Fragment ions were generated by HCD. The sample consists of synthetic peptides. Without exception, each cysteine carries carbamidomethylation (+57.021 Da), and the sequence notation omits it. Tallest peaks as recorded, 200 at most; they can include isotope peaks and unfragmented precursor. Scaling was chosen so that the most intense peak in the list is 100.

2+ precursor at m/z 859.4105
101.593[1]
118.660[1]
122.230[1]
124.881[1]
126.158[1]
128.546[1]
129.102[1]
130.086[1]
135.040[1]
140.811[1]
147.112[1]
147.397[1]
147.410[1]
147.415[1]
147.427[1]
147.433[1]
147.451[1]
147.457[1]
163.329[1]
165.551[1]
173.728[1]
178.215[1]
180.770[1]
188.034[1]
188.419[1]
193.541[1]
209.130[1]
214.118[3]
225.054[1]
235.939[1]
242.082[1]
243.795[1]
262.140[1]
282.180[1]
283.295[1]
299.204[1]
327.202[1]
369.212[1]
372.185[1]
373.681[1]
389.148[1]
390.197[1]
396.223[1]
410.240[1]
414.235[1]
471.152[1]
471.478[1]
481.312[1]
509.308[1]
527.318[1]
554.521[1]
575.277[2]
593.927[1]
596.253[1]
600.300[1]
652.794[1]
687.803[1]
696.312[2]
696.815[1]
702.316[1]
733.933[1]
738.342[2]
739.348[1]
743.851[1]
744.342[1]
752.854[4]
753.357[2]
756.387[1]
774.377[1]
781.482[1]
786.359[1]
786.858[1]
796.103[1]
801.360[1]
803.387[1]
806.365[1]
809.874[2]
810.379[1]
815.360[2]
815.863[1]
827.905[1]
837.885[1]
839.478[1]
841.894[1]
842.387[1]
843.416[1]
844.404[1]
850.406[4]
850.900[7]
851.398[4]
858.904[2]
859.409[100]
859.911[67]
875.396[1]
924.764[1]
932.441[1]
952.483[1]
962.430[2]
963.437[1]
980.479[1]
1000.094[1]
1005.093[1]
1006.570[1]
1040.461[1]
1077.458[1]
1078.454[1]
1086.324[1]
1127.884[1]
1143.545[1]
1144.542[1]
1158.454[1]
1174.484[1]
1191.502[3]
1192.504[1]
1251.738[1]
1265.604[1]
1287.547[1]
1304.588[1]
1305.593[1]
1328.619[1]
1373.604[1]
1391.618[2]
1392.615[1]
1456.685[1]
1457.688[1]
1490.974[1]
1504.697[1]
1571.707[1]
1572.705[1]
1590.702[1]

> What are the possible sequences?
VNLSLNDSHYGQQDK
How sure: 99%
Alternative assignments: none found

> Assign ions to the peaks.
- 129.102: y1-H2O
- 130.086: y1-NH3
- 147.112: y1
- 214.118: b2
- 262.140: y2
- 299.204: a3
- 327.202: b3
- 372.185: y3-H2O
- 390.197: y3
- 396.223: b4-H2O
- 414.235: b4
- 509.308: b5-H2O
- 527.318: b5
- 575.277: y5
- 596.253: y10^2
- 652.794: y11^2
- 687.803: y12-NH3^2
- 696.312: y12^2
- 696.815: y12^2 isotope
- 738.342: y6
- 739.348: y6 isotope
- 743.851: y13-H2O^2
- 744.342: y13-NH3^2
- 752.854: y13^2
- 753.357: y13^2 isotope
- 756.387: b7
- 786.359: b14^2
- 786.858: b14^2 isotope
- 801.360: y14-NH3^2
- 809.874: y14^2
- 810.379: y14^2 isotope
- 843.416: b8
- 850.406: precursor-H2O^2
- 850.900: precursor-NH3^2
- 851.398: precursor-NH3^2 isotope
- 859.409: precursor^2
- 859.911: precursor^2 isotope
- 875.396: y7
- 952.483: a9
- 962.430: y8
- 963.437: y8 isotope
- 980.479: b9
- 1077.458: y9
- 1078.454: y9 isotope
- 1143.545: b10
- 1144.542: b10 isotope
- 1174.484: y10-NH3
- 1191.502: y10
- 1192.504: y10 isotope
- 1287.547: y11-NH3
- 1304.588: y11
- 1305.593: y11 isotope
- 1328.619: b12
- 1373.604: y12-H2O
- 1391.618: y12
- 1392.615: y12 isotope
- 1456.685: b13
- 1457.688: b13 isotope
- 1504.697: y13
- 1571.707: b14
- 1572.705: b14 isotope

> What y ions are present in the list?
y1, y2, y3, y5, y6, y7, y8, y9, y10, y11, y12, y13 and y14.

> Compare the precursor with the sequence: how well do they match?
The deviation from the calculated m/z of 859.4106 is -0.2 ppm.

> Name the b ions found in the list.
b2, b3, b4, b5, b7, b8, b9, b10, b12, b13 and b14.